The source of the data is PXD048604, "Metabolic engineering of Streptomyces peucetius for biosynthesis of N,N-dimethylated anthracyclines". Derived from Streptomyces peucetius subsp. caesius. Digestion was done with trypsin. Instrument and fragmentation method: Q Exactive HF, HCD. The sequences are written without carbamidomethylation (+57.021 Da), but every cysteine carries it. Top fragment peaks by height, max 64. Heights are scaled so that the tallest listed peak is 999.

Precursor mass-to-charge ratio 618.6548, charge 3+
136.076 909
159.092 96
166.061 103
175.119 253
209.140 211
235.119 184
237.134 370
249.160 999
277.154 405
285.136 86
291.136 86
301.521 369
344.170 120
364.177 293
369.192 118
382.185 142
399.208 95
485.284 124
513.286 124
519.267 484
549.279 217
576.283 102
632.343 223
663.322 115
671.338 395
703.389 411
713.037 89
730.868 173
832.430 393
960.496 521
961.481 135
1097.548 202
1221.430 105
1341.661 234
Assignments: y1 +R at 175.12, y4 +SAW at 519.27, y5 +I at 632.34, y6 +A at 703.39, y7 +E at 832.43, y8 +Q at 960.50, y9 +H at 1097.55, y9²⁺ at 549.28, y11 +PF at 1341.66, y11²⁺ at 671.34, b2 +YL at 277.15, b4 +VH at 513.29, b9²⁺ at 576.28, y2-NH3 at 344.17, y12-H2O²⁺ at 730.87, a2 at 249.16, a4 at 485.28, VH-CO internal at 209.14, HP internal at 235.12, VH internal at 237.13, FH internal at 285.14, HPF internal at 382.19, Y immonium at 136.08, W immonium at 159.09
Hits: {"YLVHPFHQEAISAWR": "secure"}
Explained intensity: 83%
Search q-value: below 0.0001
Observed mass: 1852.943 Da
Order not fixed by the main ion series: Y1-L2, V3-H4, P5-F6, S12-W14